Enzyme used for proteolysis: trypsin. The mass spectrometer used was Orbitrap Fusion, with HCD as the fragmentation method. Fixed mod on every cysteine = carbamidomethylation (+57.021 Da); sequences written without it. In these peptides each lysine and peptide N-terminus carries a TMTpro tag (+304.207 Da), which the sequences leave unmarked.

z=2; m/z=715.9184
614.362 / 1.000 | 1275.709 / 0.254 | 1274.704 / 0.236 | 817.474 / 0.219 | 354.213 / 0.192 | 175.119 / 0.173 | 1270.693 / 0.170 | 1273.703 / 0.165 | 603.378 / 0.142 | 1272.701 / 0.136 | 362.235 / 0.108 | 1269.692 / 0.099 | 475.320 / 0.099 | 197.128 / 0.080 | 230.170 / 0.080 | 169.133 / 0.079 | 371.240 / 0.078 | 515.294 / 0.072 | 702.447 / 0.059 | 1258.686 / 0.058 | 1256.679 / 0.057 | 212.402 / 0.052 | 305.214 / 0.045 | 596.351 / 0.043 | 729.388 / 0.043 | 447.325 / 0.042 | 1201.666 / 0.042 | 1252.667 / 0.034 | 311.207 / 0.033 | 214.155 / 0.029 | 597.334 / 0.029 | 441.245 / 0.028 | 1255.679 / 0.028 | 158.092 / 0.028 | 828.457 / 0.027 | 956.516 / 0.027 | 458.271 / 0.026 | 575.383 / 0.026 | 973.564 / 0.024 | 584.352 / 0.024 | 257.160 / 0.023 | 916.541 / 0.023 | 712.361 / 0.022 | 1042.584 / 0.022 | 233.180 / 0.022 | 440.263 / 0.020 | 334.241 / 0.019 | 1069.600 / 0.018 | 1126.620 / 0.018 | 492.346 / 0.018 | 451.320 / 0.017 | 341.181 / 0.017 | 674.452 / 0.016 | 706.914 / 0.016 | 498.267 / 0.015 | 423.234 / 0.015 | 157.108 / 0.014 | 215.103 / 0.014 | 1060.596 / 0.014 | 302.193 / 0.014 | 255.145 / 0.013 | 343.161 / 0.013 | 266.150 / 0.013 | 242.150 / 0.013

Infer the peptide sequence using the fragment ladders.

Converting the precursor at m/z 715.9184 (2+) to neutral mass gives 1429.822 Da.

y series | from C-terminus | start H2O + H+ (19.018):
y1 175.119: +156.101 = R
y3 371.240: +196.121 = tentatively P + V, order unknown
y4 458.271: +87.031 = S
y5 515.294: +57.023 = G
y6 614.362: +99.068 = V
y7 729.388: +115.026 = D
y8 828.457: +99.069 = V
y9 956.516: +128.059 = Q
y10 1069.600: +113.084 = L/I
Gap from the last y ion to MH+: 361.23 = G with the terminal +304.21

b series, N-terminal end first, starting from the mass of a proton (1.007):
b1 362.235: +361.228 = G with the terminal +304.21
b2 475.320: +113.085 = L/I
b3 603.378: +128.058 = Q
b4 702.447: +99.069 = V
b5 817.474: +115.027 = D
b6 916.541: +99.067 = V
b7 973.564: +57.023 = G
b8 1060.596: +87.032 = S
MH+ less water exceeds the last b ion by 352.22, corresponding to a gap (residues unknown)

From these steps alone: GLQVDVGS(196.121 Da)R. L stands for leucine or isoleucine, which have the same mass.

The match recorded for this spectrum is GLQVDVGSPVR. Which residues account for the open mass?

PV weighs 196.121, for the gap of 196.121.
The peptide's calculated mass is 1429.821 Da.

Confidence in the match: 0.99
Peak assignments: 175.119 y1, 371.240 y3, 458.271 y4, 515.294 y5, 614.362 y6, 729.388 y7, 828.457 y8, 956.516 y9, 1069.600 y10, 362.235 b1, 475.320 b2, 603.378 b3, 702.447 b4, 817.474 b5, 916.541 b6, 973.564 b7, 1060.596 b8, 157.108 y1-H2O, 158.092 y1-NH3, 257.160 y2-NH3, 354.213 y3-NH3, 440.263 y4-H2O, 441.245 y4-NH3, 498.267 y5-NH3, 596.351 y6-H2O, 597.334 y6-NH3, 712.361 y7-NH3, 1042.584 b8-H2O, 334.241 a1, 447.325 a2, 575.383 a3, 674.452 a4, 706.914 precursor-H2O²⁺, 169.133 internal PV-CO, 197.128 internal PV, 214.155 internal LQ-CO, 215.103 internal VD, 242.150 internal LQ, 341.181 internal VGSP, 343.161 internal QVD, 305.214 intact tag